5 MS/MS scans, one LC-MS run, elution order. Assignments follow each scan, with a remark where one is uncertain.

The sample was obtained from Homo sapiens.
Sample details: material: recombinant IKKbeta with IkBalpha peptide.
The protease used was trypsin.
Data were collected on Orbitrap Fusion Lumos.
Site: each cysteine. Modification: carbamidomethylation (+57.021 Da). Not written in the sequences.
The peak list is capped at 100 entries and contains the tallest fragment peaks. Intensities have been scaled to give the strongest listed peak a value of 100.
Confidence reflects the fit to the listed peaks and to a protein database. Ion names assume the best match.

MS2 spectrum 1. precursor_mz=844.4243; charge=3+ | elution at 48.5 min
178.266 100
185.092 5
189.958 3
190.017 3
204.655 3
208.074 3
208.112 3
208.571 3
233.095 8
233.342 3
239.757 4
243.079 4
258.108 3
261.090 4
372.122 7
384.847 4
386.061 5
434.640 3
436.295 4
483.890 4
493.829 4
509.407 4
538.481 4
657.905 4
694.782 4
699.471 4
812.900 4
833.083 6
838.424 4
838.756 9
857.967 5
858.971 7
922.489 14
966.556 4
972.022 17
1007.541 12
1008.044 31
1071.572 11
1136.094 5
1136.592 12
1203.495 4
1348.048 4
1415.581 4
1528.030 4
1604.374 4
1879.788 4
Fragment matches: 233.095 a2; 243.079 b2-H2O; 261.090 b2; 372.122 b3-H2O; 838.424 prec-H2O^3+; 838.756 prec-NH3^3+; 857.967 y14^2+; 922.489 y15^2+; 972.022 y16^2+; 1007.541 y17^2+; 1071.572 y18^2+; 1136.094 y19^2+; 1136.592 y19^2+ 13C; 1415.581 b12-NH3
Peptide call: EMEQAVELCGRENEVKLLVER
Chance of being right: 0.90
Chemical formula: C105H179N31O37S2
Calculated monoisotopic mass: 2530.2520 Da
Intensity explained: 32%
Cleavages seen: 6 of 20
Precursor neutral mass: 2530.251 Da

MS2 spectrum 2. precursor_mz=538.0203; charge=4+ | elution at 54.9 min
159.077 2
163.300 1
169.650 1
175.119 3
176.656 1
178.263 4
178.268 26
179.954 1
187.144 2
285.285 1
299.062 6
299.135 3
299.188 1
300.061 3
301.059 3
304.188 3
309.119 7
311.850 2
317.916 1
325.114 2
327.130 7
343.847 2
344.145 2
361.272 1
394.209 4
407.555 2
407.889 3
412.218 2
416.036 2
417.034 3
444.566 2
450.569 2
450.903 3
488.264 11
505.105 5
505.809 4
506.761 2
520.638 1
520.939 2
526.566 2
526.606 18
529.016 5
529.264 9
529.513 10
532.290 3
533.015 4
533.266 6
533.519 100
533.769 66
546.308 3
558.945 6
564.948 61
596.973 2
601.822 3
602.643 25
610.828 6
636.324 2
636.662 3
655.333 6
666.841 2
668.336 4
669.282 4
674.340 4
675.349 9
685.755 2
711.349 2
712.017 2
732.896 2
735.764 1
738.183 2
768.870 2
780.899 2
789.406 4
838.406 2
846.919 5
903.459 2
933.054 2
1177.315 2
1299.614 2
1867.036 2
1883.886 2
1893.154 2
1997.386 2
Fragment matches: 159.077 internal GT; 175.119 y1; 304.188 y4^2+; 327.130 b4-NH3; 344.145 internal LDD; 407.555 y9^3+; 407.889 y9^3+ 13C; 450.569 y10^3+; 450.903 y10^3+ 13C; 488.264 y11^3+; 526.606 y12^3+; 533.519 prec-H2O^4+; 533.769 prec-NH3^4+; 546.308 y8^2+; 564.948 y13^3+; 601.822 y9-H2O^2+; 602.643 y14^3+; 610.828 y9^2+; 636.324 y15^3+; 636.662 y15^3+ 13C; 655.333 y16^3+; 666.841 y10-NH3^2+; 669.282 b7-H2O; 674.340 y17^3+; 675.349 y10^2+; 780.899 y12-NH3^2+; 789.406 y12^2+; 838.406 y13-NH3^2+; 846.919 y13^2+; 903.459 y14^2+
Peptide call: QGGTLDDLEEQARELYRR
Chance of being right: 0.99
Chemical formula: C89H145N29O33
Calculated monoisotopic mass: 2148.0560 Da
Intensity explained: 68%
Cleavages seen: 12 of 17
Precursor neutral mass: 2148.052 Da

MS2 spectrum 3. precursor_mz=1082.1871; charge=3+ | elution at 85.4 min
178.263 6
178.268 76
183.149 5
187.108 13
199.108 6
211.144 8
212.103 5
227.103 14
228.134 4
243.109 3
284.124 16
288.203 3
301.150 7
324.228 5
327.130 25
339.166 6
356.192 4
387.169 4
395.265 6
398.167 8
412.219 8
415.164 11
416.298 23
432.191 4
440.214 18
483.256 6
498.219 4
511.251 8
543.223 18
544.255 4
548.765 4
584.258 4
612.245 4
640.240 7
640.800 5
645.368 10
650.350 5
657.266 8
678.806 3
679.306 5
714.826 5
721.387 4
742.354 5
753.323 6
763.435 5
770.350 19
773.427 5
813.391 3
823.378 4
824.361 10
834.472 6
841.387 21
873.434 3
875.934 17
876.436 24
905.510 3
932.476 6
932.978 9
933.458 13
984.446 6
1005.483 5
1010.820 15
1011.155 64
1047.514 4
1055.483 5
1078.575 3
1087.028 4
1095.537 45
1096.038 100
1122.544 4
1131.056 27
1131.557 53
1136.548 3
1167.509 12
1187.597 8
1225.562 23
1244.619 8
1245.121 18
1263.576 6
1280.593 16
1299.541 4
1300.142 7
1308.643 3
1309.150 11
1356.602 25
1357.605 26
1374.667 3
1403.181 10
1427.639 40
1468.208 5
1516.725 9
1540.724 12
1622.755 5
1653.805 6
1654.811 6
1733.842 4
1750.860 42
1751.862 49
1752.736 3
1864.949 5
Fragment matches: 187.108 a2; 243.109 internal QGG; 284.124 internal PEG; 324.228 internal LPL; 327.130 internal PND; 356.192 internal QNL; 395.265 internal PLLA; 398.167 internal APND; 415.164 internal PEGM; 416.298 y3; 440.214 internal PNDL; 498.219 b5; 543.223 internal PEGMQ; 548.765 y9^2+; 645.368 y6; 650.350 internal PNDLPL; 657.266 internal PEGMQN; 678.806 y11^2+; 679.306 y11^2+ 13C; 773.427 y7; 875.934 y15^2+; 876.436 y15^2+ 13C; 932.476 y16^2+; 932.978 y16^2+ 13C; 933.458 y8; 984.446 b9; 1010.820 y27^3+; 1055.483 b10; 1087.028 y19-NH3^2+; 1095.537 y19^2+; 1096.038 y19^2+ 13C; 1122.544 y20-NH3^2+; 1131.056 y20^2+; 1131.557 y20^2+ 13C; 1187.597 y21^2+; 1225.562 y10; 1244.619 y22^2+; 1245.121 y22^2+ 13C; 1300.142 y23-NH3^2+; 1308.643 y23^2+; 1356.602 y11; 1357.605 y11 13C; 1427.639 y12; 1540.724 y13; 1653.805 y14; 1654.811 y14 13C; 1733.842 y15-NH3; 1750.860 y15; 1751.862 y15 13C
Peptide call: DVPEGMQNLAPNDLPLLAMEYCQGGDLRK
Chance of being right: 0.99
Chemical formula: C138H222N38O46S3
Calculated monoisotopic mass: 3243.5363 Da
Intensity explained: 64%
Cleavages seen: 19 of 28
Precursor neutral mass: 3243.539 Da

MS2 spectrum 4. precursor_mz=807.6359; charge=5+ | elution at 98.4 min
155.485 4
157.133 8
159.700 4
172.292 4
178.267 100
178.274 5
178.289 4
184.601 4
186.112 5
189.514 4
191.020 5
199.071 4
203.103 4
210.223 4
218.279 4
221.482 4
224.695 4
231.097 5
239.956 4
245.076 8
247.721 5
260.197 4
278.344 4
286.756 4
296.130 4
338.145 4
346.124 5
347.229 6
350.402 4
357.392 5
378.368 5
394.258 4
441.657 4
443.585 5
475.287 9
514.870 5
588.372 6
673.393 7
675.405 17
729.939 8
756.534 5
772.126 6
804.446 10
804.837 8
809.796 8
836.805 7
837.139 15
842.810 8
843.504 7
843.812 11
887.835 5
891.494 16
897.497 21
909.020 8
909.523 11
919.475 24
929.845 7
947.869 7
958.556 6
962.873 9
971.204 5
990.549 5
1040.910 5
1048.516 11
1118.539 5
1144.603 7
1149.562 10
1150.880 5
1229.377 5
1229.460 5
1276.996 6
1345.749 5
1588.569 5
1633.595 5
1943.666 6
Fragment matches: 157.133 a2; 260.197 y2; 346.124 internal TED; 347.229 y3; 475.287 y4; 588.372 y5; 673.393 b12^2+; 675.405 y6; 729.939 b13^2+; 804.446 y7; 842.810 b23^3+; 843.504 b15^2+; 909.020 b16^2+; 909.523 b16^2+ 13C; 919.475 y8; 958.556 b17^2+; 1048.516 y9; 1149.562 y10
Peptide call: ALDDILNLKLVHILNMVTGTIHTYPVTEDESLQSLK
Chance of being right: 0.90
Chemical formula: C180H297N45O57S
Calculated monoisotopic mass: 4033.1446 Da
Intensity explained: 28%
Cleavages seen: 15 of 35
Precursor neutral mass: 4033.143 Da

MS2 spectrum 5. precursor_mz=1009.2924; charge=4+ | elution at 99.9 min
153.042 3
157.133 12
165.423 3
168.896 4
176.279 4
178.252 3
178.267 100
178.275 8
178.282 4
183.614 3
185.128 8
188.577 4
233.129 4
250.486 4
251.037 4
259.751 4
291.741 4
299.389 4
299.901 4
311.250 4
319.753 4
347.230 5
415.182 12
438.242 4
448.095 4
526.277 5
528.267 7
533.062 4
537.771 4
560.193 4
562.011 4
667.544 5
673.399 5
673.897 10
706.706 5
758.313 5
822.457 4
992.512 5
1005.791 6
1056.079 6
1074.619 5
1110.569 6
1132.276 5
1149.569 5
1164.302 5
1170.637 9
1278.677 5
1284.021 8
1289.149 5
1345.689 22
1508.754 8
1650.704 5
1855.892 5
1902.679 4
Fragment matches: 157.133 a2; 185.128 b2; 347.230 y3; 415.182 b4; 528.267 b5; 673.399 b12^2+; 1149.569 y10; 1284.021 y34^3+; 1345.689 y12; 1508.754 y13
Peptide call: ALDDILNLKLVHILNMVTGTIHTYPVTEDESLQSLK
Chance of being right: 0.60
Precursor neutral mass: 4033.140 Da